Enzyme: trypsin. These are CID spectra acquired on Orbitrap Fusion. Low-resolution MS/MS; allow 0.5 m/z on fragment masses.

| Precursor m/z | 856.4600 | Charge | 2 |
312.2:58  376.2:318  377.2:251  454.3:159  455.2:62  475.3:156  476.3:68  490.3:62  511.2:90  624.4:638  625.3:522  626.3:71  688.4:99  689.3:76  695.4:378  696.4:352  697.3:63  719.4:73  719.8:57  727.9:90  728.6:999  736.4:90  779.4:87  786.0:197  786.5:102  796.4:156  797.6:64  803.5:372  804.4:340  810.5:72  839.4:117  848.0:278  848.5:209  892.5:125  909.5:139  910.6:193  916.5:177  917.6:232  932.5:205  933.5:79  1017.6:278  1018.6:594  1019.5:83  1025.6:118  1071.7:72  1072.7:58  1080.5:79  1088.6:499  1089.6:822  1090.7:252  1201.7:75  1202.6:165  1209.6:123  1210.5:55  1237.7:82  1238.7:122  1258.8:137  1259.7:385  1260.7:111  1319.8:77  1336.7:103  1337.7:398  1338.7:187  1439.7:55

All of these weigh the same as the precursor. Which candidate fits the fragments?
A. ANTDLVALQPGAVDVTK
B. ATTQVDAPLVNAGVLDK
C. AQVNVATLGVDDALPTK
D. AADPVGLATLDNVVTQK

Select D (AADPVGLATLDNVVTQK). Matches among the b and y ions: 3 for A, 4 for B, 1 for C and 18 for D.

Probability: 99%
Marked peaks: 376.2 (y3) | 454.3 (b5) | 455.2 (b5 13C) | 475.3 (y4) | 476.3 (y4 13C) | 511.2 (b6) | 624.4 (b7) | 688.4 (y6) | 695.4 (b8) | 727.9 (y14++) | 786.5 (y7-NH3) | 796.4 (b9) | 803.5 (y7) | 909.5 (b10) | 916.5 (y8) | 1017.6 (y9) | 1071.7 (y10-NH3) | 1072.7 (y10-NH3 13C) | 1088.6 (y10) | 1201.7 (y11) | 1237.7 (b13) | 1258.8 (y12) | 1319.8 (b14-NH3) | 1336.7 (b14)